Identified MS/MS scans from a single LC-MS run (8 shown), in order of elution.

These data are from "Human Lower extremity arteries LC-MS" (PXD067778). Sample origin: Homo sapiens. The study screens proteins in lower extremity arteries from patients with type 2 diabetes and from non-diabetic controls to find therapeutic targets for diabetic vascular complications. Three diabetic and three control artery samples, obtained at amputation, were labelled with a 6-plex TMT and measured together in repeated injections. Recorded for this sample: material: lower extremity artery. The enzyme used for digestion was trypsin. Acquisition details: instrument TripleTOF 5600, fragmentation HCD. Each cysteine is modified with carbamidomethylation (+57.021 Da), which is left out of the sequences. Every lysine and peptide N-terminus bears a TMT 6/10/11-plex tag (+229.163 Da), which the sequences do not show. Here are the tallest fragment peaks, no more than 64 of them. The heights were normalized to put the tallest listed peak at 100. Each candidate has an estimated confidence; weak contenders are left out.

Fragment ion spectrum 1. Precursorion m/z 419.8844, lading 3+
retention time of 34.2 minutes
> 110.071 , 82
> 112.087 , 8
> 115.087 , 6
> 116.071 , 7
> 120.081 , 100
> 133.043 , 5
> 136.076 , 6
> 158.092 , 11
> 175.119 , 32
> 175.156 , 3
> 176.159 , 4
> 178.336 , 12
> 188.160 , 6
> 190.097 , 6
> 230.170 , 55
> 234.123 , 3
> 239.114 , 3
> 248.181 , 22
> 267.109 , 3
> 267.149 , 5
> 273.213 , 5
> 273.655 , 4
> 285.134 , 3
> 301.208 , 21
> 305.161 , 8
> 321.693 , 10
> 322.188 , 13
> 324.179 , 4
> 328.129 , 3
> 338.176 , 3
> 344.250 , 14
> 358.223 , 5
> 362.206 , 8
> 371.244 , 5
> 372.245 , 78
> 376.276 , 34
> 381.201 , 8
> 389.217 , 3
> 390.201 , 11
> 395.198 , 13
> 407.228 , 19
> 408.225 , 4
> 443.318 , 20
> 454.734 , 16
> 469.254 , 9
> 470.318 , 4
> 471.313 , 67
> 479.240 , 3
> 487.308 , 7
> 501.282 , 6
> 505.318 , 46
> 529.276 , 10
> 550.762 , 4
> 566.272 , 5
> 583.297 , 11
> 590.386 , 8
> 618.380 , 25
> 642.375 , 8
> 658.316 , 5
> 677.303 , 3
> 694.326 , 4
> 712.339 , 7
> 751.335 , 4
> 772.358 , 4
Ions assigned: y(1) +R 175.119, y(2) +F 322.188, y(3) +F 469.254, y(4) +N 583.297, y(5) +E 712.339, b(1) +C 390.201, b(2)²⁺ +R 273.655, b(3)²⁺ +E 338.176, b(4)²⁺ +N 395.198, y(1)-NH3 158.092, y(2)-NH3 305.161, y(4)-NH3 566.272, y(5)-H2O 694.326, b(2)-NH3 529.276, b(3)-NH3 658.316, b(4)-NH3 772.358, a(1) 362.206, Imm-R-NH3 112.087, Imm-F 120.081, Imm-C(cam) 133.043, whole tag 230.170
Best candidate: CRENFFR, probability 0.99
Theoretical neutral mass: 1256.6287 Da; Mass error: +2.1 ppm

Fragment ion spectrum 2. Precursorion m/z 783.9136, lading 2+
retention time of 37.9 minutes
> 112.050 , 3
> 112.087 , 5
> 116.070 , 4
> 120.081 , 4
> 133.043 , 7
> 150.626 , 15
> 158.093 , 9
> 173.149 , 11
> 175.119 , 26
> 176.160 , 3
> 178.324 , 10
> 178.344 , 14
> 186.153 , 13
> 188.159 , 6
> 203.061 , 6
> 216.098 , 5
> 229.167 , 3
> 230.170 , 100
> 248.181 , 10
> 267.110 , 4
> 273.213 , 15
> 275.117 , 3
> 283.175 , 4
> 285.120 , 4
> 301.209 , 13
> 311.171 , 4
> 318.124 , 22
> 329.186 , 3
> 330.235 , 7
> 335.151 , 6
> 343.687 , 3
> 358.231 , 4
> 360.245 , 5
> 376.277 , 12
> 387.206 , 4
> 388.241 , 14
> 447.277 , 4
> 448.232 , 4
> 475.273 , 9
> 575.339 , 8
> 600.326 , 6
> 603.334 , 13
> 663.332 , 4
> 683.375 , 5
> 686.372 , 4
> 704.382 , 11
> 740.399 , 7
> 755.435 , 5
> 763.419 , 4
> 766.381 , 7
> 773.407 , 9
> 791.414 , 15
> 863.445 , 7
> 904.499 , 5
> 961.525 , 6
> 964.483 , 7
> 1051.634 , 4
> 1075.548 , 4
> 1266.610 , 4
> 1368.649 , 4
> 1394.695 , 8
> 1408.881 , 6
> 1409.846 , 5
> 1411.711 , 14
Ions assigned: y(1) +R 175.119, y(2) +C 335.151, y(3) +I 448.232, y(6) +GGT 663.332, y(8) +SL 863.445, y(9) +T 964.483, y(12) +SSQ 1266.610, b(1) +A 301.209, b(2) +S 388.241, b(3) +S 475.273, b(4) +Q 603.334, b(5) +T 704.382, b(6) +S 791.414, b(7) +L 904.499, b(8) +G 961.525, y(1)-NH3 158.093, y(2)-NH3 318.124, b(5)-H2O 686.372, b(6)-H2O 773.407, a(1) 273.213, a(2) 360.245, a(3) 447.277, a(4) 575.339, a(6) 763.419, internal GGT 216.098, internal LGGT 329.186, Imm-R-NH3 112.087, Imm-C(cam) 133.043, whole tag 230.170
Best candidate: ASSQTSLGGTICR, probability 0.99
Theoretical neutral mass: 1565.8034 Da; Mass error: +5.9 ppm

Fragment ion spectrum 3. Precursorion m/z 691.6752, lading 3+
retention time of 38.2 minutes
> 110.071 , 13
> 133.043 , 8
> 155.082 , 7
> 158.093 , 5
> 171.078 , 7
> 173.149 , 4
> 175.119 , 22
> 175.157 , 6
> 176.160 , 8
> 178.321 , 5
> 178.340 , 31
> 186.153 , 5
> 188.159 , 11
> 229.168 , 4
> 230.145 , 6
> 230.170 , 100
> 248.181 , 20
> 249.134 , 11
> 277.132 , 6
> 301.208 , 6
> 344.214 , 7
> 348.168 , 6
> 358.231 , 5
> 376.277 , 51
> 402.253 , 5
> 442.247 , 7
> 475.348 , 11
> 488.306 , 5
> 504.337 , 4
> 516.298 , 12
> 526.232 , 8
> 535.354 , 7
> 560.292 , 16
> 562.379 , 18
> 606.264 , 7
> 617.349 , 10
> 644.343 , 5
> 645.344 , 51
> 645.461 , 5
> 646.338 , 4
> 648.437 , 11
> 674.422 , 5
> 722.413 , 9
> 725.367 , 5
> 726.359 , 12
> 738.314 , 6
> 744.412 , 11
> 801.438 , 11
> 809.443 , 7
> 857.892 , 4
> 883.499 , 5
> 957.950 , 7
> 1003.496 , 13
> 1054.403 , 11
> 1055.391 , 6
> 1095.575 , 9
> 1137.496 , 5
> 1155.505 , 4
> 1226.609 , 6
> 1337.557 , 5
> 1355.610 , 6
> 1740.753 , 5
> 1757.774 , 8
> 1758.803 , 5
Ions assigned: y(1) +K 376.277, y(2) +V 475.348, y(3) +S 562.379, y(4) +C 722.413, y(5) +S 809.443, b(1) +A 301.208, b(2) +T 402.253, b(3) +N 516.298, b(4) +E 645.344, b(5) +V 744.412, b(6) +G 801.438, b(8) +SD 1003.496, a(3) 488.306, a(4) 617.349, Imm-C(cam) 133.043, whole tag 230.170
Best candidate: ATNEVGSDTCSCSVK, probability 0.99
Theoretical neutral mass: 2071.9920 Da; Mass error: +5.7 ppm

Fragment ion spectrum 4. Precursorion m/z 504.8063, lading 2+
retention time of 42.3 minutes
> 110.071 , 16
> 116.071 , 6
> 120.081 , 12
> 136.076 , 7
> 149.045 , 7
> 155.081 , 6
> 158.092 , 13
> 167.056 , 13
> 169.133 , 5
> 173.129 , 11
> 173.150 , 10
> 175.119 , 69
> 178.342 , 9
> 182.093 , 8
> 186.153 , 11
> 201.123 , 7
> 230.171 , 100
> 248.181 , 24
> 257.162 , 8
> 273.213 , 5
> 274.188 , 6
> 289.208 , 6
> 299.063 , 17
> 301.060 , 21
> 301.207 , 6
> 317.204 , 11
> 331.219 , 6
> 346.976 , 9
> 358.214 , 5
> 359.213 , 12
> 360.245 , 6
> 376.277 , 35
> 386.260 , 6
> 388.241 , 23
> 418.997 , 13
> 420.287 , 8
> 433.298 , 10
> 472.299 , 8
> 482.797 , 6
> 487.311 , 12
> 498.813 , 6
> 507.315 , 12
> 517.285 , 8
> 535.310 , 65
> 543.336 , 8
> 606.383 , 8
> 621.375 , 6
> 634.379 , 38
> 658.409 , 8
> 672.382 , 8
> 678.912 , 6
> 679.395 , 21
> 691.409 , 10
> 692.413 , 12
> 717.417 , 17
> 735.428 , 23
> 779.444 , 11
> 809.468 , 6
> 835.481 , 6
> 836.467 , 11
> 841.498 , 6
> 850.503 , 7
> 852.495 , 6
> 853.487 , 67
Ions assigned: y(1) +R 175.119, y(2) +V 274.188, y(5) +FVT 621.375, y(6) +A 692.413, b(1) +S 317.204, b(2) +A 388.241, b(3) +F 535.310, b(4) +V 634.379, b(5) +T 735.428, y(1)-NH3 158.092, y(2)-NH3 257.162, y(3)-NH3 358.214, b(5)-H2O 717.417, a(1) 289.208, a(2) 360.245, a(3) 507.315, a(4) 606.383, Imm-F 120.081, whole tag 230.171
Best candidate: SAFVTVR, probability 0.99
Theoretical neutral mass: 1007.5967 Da; Mass error: +1.4 ppm

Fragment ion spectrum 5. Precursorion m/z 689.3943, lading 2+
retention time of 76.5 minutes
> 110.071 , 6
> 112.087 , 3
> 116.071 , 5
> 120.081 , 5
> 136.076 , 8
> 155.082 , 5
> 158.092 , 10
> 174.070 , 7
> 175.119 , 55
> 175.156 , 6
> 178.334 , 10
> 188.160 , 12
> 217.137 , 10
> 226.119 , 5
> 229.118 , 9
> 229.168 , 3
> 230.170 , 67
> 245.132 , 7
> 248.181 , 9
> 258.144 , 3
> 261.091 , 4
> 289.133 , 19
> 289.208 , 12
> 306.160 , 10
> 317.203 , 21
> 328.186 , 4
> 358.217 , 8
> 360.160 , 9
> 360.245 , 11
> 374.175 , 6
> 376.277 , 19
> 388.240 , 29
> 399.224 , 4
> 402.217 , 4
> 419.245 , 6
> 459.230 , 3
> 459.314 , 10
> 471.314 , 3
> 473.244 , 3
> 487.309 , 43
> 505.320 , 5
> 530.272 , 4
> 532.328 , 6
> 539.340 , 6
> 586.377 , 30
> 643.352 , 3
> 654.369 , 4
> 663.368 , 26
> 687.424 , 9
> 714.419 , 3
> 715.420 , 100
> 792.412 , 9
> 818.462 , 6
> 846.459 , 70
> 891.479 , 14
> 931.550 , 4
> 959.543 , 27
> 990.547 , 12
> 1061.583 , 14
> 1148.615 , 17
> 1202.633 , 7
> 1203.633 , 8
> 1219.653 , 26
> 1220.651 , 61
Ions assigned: y(1) +R 175.119, y(2) +M 306.160, y(3) +I 419.245, y(4) +L 532.328, y(5) +M 663.368, y(6) +E 792.412, y(7) +V 891.479, y(8) +V 990.547, y(9) +A 1061.583, b(1) +S 317.203, b(2) +A 388.240, b(3) +V 487.309, b(4) +V 586.377, b(5) +E 715.420, b(6) +M 846.459, b(7) +L 959.543, y(1)-NH3 158.092, y(2)-NH3 289.133, y(3)-NH3 402.217, a(1) 289.208, a(2) 360.245, a(3) 459.314, a(5) 687.424, a(6) 818.462, a(7) 931.550, internal ML-CO 217.137, internal VE 229.118, internal ML 245.132, internal EM 261.091, internal VVE 328.186, internal MLI 358.217, internal VEM 360.160, internal EML 374.175, internal AVVE 399.224, internal VVEM 459.230, internal VEML 473.244, Imm-R-NH3 112.087, whole tag 230.170
Best candidate: SAVVEMLIMR, probability 0.99
Theoretical neutral mass: 1376.7723 Da; Mass error: +1.3 ppm

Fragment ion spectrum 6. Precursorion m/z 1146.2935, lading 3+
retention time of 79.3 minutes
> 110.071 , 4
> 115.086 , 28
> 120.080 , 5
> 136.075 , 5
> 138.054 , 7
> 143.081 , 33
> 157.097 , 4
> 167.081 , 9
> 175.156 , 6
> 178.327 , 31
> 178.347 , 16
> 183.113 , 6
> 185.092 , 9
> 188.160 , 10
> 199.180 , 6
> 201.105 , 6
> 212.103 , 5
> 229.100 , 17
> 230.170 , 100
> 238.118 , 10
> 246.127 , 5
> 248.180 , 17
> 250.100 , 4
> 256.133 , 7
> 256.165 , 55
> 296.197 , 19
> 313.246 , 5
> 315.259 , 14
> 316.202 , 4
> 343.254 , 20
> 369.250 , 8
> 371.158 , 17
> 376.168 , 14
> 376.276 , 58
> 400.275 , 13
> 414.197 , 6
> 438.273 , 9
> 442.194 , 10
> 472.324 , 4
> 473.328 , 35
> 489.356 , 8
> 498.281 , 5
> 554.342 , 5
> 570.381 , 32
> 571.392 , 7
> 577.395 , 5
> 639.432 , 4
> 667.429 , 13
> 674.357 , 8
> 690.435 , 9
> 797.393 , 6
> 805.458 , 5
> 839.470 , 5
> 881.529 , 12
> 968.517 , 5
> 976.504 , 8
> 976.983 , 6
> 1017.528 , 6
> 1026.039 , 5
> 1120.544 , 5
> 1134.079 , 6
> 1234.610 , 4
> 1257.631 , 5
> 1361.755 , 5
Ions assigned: y(1) +K 376.276, y(2) +P 473.328, y(3) +P 570.381, b(1) +L 343.254, b(2) +G 400.275, b(4) +PG 554.342, b(5) +L 667.429, b(7) +VD 881.529, b(15)²⁺ 839.470, b(17)²⁺ +NC 976.504, b(18)²⁺ +V 1026.039, b(12)-NH3 1361.755, b(18)-NH3²⁺ 1017.528, b(20)-H2O²⁺ 1134.079, a(1) 315.259, internal GPG 212.103, Imm-F 120.080, whole tag 230.170
Best candidate: LGPGLVDAAQARPSDNCVFSVELQLPPK, probability 0.90
Theoretical neutral mass: 3435.8590 Da; Mass error: -0.1 ppm

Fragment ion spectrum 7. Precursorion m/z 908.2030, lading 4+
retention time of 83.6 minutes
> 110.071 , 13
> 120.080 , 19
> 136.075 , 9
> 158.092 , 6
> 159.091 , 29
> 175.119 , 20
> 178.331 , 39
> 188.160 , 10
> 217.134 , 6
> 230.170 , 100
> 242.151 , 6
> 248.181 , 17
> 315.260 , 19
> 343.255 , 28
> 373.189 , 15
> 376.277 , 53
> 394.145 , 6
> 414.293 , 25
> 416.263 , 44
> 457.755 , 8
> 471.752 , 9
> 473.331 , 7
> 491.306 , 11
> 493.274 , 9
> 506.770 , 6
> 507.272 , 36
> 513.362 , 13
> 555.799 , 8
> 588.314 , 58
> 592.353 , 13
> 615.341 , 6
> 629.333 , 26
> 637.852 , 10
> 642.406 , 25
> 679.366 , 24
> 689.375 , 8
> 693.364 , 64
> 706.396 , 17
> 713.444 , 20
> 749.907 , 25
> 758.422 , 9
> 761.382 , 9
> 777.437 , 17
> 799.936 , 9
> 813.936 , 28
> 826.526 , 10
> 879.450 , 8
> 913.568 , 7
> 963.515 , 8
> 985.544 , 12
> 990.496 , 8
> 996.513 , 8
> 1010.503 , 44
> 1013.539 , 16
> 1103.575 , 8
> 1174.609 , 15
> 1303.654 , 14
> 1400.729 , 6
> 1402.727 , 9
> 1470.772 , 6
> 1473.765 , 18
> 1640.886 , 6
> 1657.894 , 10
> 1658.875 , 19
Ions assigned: y(1) +K 376.277, y(2) +D 491.306, y(3) +T 592.353, y(4) +N 706.396, y(5) +A 777.437, y(6) +W 963.515, b(8)²⁺ 471.752, b(9) +A 1013.539, b(9)²⁺ 507.272, b(10)²⁺ +P 555.799, b(11)²⁺ +F 629.333, b(12)²⁺ +Q 693.364, b(13)²⁺ +L 749.907, b(14)²⁺ +Q 813.936, b(15)²⁺ +M 879.450, b(17)²⁺ +FD 1010.503, y(4)-NH3 689.375, b(9)-NH3 996.513, a(9) 985.544, internal PFQ 373.189, internal MFD 394.145, Imm-F 120.080, Imm-W 159.091, whole tag 230.170
Best candidate: SRGPGGNSAPFQLQMFDIVCSTSWANTDK, probability 0.99
Theoretical neutral mass: 3628.7808 Da; Mass error: +0.6 ppm

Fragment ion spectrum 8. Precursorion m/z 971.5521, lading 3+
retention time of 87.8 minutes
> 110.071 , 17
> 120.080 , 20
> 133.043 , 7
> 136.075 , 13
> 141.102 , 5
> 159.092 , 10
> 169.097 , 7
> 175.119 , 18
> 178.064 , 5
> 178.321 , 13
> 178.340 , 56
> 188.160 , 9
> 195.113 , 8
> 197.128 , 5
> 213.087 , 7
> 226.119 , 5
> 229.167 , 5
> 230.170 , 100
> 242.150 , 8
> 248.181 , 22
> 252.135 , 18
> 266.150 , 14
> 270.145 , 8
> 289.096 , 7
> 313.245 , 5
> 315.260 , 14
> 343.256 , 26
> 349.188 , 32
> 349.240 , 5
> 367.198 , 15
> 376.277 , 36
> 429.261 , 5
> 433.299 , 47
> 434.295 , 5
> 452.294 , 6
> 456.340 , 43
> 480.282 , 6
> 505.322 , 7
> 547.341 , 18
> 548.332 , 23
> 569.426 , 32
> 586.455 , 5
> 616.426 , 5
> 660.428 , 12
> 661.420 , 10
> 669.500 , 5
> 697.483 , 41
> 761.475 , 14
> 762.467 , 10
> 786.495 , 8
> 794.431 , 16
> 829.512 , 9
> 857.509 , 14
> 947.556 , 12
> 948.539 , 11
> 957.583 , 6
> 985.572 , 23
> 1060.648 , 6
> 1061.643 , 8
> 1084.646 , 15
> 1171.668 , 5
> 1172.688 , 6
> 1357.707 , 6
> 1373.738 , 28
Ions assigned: y(1) +K 376.277, y(2) +G 433.299, y(3) +N 547.341, y(4) +L 660.428, y(5) +T 761.475, y(6) +W 947.556, y(7) +I 1060.648, b(1) +L 343.256, b(2) +L 456.340, b(3) +L 569.426, b(4) +Q 697.483, b(5) +C 857.509, b(6) +Q 985.572, b(7) +V 1084.646, b(8) +S 1171.668, b(10) +SD 1373.738, a(1) 315.260, a(6) 957.583, internal PA-CO 141.102, internal PA 169.097, internal PP 195.113, internal DP 213.087, internal LQ 242.150, internal PAT-H2O 252.135, internal PPA 266.150, internal PAT 270.145, internal QC 289.096, internal PPAT 367.198, internal PPATI 480.282, Imm-C(cam) 133.043, Imm-W 159.092, whole tag 230.170, y(7) M+1 1061.643
Best candidate: LLLQCQVSSDPPATIIWTLNGK, probability 0.99
Theoretical neutral mass: 2911.6247 Da; Mass error: +3.4 ppm